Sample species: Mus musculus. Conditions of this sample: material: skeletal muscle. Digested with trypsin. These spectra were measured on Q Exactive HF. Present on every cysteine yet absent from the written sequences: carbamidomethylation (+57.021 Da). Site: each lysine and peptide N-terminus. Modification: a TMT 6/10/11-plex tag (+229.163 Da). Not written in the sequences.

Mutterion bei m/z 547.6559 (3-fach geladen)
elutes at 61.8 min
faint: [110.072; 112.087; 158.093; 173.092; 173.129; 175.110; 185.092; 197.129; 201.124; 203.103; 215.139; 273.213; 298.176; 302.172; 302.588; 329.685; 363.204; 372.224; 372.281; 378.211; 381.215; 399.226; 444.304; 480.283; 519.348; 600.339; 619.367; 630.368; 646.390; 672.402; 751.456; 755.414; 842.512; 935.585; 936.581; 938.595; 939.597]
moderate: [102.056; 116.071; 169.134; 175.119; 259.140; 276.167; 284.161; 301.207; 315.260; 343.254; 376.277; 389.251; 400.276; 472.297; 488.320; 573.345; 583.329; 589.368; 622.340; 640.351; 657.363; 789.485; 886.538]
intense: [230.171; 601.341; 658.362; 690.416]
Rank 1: LEEGPPVTTVLTR
Probability: 99%
Modifications: only the fixed ones; Theoretical neutral mass: 1639.9348 Da; Matched intensity: 81%; Bond coverage: 12 of 12; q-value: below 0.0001
Fragment annotation: E immonium = 102.056 | R-NH3 immonium = 112.087 | y1-NH3 = 158.093 | internal-PV-CO = 169.134 | internal-VT-CO = 173.129 | y1 = 175.119 | internal-TT-H2O = 185.092 | internal-PV = 197.129 | internal-VT = 201.124 | internal-TT = 203.103 | internal-LT = 215.139 | whole tag = 230.171 | y2-NH3 = 259.140 | y2 = 276.167 | internal-VTT-H2O = 284.161 | internal-PVT = 298.176 | internal-VTT = 302.172 | a1 = 315.260 | b1 = 343.254 | y3-NH3 = 372.224 | y3 = 389.251 | internal-PVTT = 399.226 | a2 = 444.304 | b2 = 472.297 | y4 = 488.320 | a3 = 573.345 | b3-H2O = 583.329 | y5 = 589.368 | b3 = 601.341 | a4 = 630.368 | b4-H2O = 640.351 | b4 = 658.362 | y6-H2O = 672.402 | y6 = 690.416 | b5 = 755.414 | y7 = 789.485 | y8 = 886.538